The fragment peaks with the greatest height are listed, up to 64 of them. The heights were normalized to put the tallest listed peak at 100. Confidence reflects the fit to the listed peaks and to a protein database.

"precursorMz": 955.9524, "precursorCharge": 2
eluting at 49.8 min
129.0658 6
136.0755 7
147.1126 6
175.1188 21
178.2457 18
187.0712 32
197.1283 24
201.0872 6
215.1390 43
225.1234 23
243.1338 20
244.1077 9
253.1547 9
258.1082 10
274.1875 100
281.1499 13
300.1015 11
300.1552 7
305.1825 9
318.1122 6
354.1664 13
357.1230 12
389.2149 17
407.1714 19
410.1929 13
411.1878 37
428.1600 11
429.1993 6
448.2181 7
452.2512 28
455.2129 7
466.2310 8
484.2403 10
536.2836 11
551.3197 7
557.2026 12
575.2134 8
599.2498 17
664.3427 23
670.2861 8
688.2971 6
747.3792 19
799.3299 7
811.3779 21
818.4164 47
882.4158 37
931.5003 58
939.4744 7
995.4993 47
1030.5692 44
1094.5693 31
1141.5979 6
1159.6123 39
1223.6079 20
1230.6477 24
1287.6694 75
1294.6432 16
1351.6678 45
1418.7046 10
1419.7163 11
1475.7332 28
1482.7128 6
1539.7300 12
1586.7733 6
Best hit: ELEGMGAEVLAM[+15.9949]QFDVR (confidence 99%)
Mods: oxidation on M12
Precursor error: -0.6 ppm
Matched intensity: 80%
Cleavages seen: 15 of 16
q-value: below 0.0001
Precursor neutral mass: 1909.890 Da
Stretches of unproven order: E1-L2
Annotated peaks:
129.0658: int GA
175.1188: y1
187.0712: int EG
201.0872: int AE
215.1390: a2
225.1234: b2-H2O
243.1338: b2
258.1082: int GAE
274.1875: y2
300.1015: int EGM-H2O
300.1552: int LEG
318.1122: int EGM
354.1664: b3-H2O
389.2149: y3
411.1878: b4-H2O
429.1993: b4
536.2836: y4
599.2498: b6-H2O
664.3427: y5
670.2861: b7-H2O
688.2971: b7
747.3792: y6-CH4SO
799.3299: b8-H2O
811.3779: y6
818.4164: y7-CH4SO
882.4158: y7
931.5003: y8-CH4SO
995.4993: y8
1030.5692: y9-CH4SO
1094.5693: y9
1159.6123: y10-CH4SO
1223.6079: y10
1230.6477: y11-CH4SO
1287.6694: y12-CH4SO
1294.6432: y11
1351.6678: y12
1418.7046: y13-CH4SO
1419.7163: y13-CH4SO 13C
1475.7332: y14-CH4SO
1482.7128: y13
1539.7300: y14

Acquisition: The sample was sourced from Prevotella intermedia ATCC 25611 = DSM 20706. The sample: strain: ATCC 25611. The digest was prepared with trypsin. Instrument | Orbitrap Fusion Lumos.